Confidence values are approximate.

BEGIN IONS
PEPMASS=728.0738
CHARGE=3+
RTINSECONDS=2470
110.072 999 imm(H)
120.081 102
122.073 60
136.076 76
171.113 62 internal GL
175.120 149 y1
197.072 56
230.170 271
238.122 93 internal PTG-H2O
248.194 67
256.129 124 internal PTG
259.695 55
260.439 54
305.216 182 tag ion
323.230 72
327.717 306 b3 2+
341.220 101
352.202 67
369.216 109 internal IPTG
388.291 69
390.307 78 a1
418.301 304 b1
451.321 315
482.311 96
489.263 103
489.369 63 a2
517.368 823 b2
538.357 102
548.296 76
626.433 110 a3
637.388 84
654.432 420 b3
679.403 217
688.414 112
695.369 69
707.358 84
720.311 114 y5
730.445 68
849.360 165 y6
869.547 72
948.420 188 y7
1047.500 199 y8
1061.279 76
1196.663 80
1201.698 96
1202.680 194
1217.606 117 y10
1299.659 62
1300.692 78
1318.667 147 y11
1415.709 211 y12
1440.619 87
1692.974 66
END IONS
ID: [+304.2071]-LVHIPTGLVVEC[+57.0215]QQER
Confidence in the match: firm
Competing matches: none
Modifications: a TMTpro tag on the N-terminus and carbamidomethylation on C12 | Molecular formula: C89[13C]7H161N25[15N]2O28S | Theoretical neutral mass: 2181.1901 Da | Intensity explained: 61% | Bond coverage: 11 of 15 | Source protein: Peptide chain release factor 1, mitochondrial (Mtrf1, Q8K126) | Location: 325-340 | Neutral mass: 2181.200 Da

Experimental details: The biological material was derived from Mus musculus. Sample details: material: medial prefrontal cortex. Enzymatic digestion was performed using trypsin. These spectra were measured on Orbitrap Fusion Lumos.